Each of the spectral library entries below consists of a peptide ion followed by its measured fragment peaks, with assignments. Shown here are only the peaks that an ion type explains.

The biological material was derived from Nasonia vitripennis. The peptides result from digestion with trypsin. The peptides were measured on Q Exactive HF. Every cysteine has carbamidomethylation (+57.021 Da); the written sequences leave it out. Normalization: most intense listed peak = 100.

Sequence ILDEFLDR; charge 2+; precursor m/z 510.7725
84.045 4 Imm-E-H2O
86.097 100 Imm-L/I
88.040 2 Imm-D
102.055 3 Imm-E
120.081 22 Imm-F
175.119 18 y1
199.180 35 a2
227.175 9 b2
229.117 3 int. LD
342.201 1 b3
392.146 2 int. DEF
403.229 2 y3
550.299 7 y4
679.339 11 y5
794.366 37 y6
907.447 10 y7
Posterior probability: 99%

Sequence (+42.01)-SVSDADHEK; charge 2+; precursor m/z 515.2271
72.081 100 Imm-V
84.081 33 Imm-K-NH3
102.055 6 a1
110.072 20 Imm-H
129.102 99 y1-H2O
130.050 6 b1
130.086 9 y1-NH3
147.113 29 y1
201.123 6 a2
211.108 51 b2-H2O
229.118 15 b2
258.145 3 y2-H2O
401.176 17 y7^2
413.213 14 y3
450.703 3 y8^2
599.277 22 y5
714.306 26 y6
783.320 7 y7-H2O
801.331 59 y7
Posterior probability: 99%